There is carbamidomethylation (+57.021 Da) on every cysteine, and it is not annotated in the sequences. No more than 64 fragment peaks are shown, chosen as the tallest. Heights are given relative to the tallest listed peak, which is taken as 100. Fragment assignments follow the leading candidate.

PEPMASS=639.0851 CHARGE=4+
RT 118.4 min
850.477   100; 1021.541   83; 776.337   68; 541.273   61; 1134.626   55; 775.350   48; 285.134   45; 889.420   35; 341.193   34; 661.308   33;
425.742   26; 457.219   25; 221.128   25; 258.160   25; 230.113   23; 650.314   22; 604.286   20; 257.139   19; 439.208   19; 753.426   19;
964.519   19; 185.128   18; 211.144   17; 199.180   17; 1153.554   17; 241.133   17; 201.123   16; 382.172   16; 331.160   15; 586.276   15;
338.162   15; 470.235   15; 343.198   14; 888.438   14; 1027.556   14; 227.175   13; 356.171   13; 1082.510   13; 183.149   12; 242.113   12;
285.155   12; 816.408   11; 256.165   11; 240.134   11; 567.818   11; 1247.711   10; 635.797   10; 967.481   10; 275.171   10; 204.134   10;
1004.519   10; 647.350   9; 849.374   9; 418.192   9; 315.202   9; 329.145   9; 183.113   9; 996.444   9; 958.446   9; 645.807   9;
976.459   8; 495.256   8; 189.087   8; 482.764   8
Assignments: 850.477 = y8, 1021.541 = y10, 776.337 = b7, 541.273 = y5, 1134.626 = y11, 285.134 = b2, 889.420 = b8, 341.193 = y3, 661.308 = b6, 425.742 = y8++, 457.219 = b4, 230.113 = int. SAA, 604.286 = b5, 257.139 = a2, 439.208 = b4-H2O, 753.426 = y7, 964.519 = y9, 185.128 = int. AI, 211.144 = int. PL, 199.180 = int. IL-CO, 201.123 = int. LS, 331.160 = b6++, 586.276 = b5-H2O, 338.162 = b3-H2O, 470.235 = y4, 343.198 = int. SAAI, 227.175 = int. IL, 356.171 = b3, 183.149 = int. PL-CO, 285.155 = int. LGN, 256.165 = int. AAI, 567.818 = y11++, 1247.711 = y12, 204.134 = y2, 1004.519 = y10-NH3, 647.350 = int. PLVAEH, 183.113 = int. LS-H2O, 958.446 = b9-H2O, 976.459 = b9, 189.087 = int. ST, 482.764 = y9++
Peptide: HFATFGN[Deamidated]LSTSAAILGNPLVAEHGK
Conf.: 0.90
Modified residues: deamidation on N7
Elemental formula: C115H177N31O35
Precursor mass error: +3.5 ppm
Share of listed intensity explained: 74%
Bonds covered: 18 of 24
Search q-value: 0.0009
Measured neutral mass: 2552.311 Da

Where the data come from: Material from Dicentrarchus labrax was analysed. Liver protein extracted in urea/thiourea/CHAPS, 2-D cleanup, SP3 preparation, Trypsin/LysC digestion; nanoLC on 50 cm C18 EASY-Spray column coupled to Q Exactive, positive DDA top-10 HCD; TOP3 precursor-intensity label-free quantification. The peptides result from digestion with trypsin. MS/MS acquired on Q Exactive.